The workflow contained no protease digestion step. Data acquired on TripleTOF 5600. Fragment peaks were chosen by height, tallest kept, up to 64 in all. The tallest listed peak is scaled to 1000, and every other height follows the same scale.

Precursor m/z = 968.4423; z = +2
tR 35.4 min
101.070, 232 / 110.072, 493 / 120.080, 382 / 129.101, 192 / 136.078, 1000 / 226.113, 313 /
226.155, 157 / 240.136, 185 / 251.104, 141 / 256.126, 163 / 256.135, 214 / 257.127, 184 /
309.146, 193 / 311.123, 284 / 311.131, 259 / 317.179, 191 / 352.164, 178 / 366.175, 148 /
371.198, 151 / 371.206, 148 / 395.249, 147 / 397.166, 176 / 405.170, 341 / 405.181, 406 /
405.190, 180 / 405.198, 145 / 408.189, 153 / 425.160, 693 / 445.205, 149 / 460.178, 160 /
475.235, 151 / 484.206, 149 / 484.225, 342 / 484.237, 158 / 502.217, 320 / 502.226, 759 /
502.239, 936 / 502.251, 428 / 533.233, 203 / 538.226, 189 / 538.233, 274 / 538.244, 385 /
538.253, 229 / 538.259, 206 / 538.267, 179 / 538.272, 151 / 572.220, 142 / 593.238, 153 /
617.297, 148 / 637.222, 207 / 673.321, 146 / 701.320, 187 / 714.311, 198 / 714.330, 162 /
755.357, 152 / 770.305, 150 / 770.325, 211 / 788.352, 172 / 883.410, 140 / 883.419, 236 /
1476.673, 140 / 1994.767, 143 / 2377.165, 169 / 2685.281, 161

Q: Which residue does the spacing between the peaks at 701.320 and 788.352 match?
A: A residue mass of 87.032, that of serine (S), matches the observed gap of 87.032.

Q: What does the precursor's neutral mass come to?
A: The calculation (m/z − 1.00728) × 2 returns 1934.870 Da.

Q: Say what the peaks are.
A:
mz,ion
251.104,y2
405.181,y4
502.239,y5
714.311,y7
311.123,b2
425.160,b3
538.244,b4
701.320,b5
788.352,b6
484.225,y5-H2O
770.325,b6-H2O
883.410,b7-H2O
397.166,a3
673.321,a5
256.126,internal-PGT
110.072,imm(H)
136.078,imm(Y)

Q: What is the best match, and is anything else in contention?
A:
- [Acetyl]-MHNLYSITGYPDPPGTM (0.99)

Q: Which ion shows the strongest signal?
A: The peak at m/z 136.078 comes from imm(Y), that is, the immonium ion of tyrosine.

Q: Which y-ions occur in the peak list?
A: y2, y4, y5 and y7.

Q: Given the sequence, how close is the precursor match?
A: The m/z calculates to 968.4344, so the error is +8.1 ppm.

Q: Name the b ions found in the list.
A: b2, b3, b4, b5 and b6.